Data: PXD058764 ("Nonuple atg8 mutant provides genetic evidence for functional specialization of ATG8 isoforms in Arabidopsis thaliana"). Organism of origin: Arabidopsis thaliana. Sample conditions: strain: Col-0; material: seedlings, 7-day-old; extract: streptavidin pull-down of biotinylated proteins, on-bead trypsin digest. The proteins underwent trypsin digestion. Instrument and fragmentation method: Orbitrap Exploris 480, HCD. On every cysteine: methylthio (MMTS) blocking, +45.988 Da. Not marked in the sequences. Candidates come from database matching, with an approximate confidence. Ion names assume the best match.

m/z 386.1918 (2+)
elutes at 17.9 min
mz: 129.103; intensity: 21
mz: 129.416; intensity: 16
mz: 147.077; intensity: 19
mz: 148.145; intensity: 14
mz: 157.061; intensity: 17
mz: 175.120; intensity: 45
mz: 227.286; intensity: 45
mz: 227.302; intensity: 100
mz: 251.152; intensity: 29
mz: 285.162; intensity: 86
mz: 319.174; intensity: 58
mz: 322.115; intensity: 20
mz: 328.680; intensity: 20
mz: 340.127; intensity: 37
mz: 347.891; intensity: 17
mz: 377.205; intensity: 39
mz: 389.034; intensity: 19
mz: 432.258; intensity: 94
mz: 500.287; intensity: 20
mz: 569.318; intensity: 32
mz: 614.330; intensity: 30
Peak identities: y1 +R 175.120, y3 +GS 319.174, y4 +L 432.258, y5 +H 569.318, y5^2 285.162, y6^2 +S 328.680, b3 +DSH 340.127, b3-H2O 322.115, HL internal 251.152
Best candidate: DSHLGSR
Match confidence: secure, 99%
Other contenders: none found
Chemical formula: C30H50N12O12
Theoretical neutral mass: 770.3671 Da
Precursor mass error: +2.5 ppm
Intensity explained: 54%
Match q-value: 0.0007
Precursor neutral mass: 770.369 Da